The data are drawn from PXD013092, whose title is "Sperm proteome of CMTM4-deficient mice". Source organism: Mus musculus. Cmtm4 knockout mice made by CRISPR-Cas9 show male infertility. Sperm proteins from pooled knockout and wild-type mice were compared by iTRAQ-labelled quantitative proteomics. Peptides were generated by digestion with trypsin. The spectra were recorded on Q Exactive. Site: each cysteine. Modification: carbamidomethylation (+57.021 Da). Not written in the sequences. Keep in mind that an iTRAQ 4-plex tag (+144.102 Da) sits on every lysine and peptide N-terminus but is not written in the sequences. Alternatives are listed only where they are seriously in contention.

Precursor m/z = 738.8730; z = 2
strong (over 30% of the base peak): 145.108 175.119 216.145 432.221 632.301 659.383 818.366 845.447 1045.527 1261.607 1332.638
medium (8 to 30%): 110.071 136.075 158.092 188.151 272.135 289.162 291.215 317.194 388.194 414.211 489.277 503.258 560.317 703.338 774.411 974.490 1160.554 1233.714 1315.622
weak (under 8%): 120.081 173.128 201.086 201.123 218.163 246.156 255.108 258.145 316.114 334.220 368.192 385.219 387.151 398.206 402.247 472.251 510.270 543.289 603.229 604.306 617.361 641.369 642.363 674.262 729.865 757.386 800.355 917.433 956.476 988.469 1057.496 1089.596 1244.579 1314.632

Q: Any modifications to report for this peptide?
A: No modifications to list.

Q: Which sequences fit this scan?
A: ATDAEADVASLNR
Probability correct: 0.99

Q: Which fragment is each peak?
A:
145.108: tag ion
158.092: y1-NH3
173.128: int. SL-CO
175.119: y1
188.151: a1
201.086: int. AE
201.123: int. SL
216.145: b1
258.145: int. VAS
272.135: y2-NH3
289.162: y2
316.114: int. DAE
317.194: b2
385.219: y3-NH3
387.151: int. DAEA
402.247: y3
414.211: b3-H2O
432.221: b3
472.251: y4-NH3
489.277: y4
503.258: b4
543.289: y5-NH3
560.317: y5
604.306: a5
632.301: b5
641.369: y6-H2O
642.363: y6-NH3
659.383: y6
703.338: b6
729.865: p-H2O++
757.386: y7-NH3
774.411: y7
800.355: b7-H2O
818.366: b7
845.447: y8
917.433: b8
956.476: y9-H2O
974.490: y9
988.469: b9
1045.527: y10
1057.496: b10-H2O
1160.554: y11
1244.579: y12-NH3
1261.607: y12

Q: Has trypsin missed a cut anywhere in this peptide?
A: Zero.

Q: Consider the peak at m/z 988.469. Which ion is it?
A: mz=988.469; ion=b9; description=the first 9 residues (ATDAEADVA), charge 1+

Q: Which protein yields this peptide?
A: Tropomyosin beta chain (Tpm2, P58774), residues 78 to 90; it is shared, with other genes numbering 1.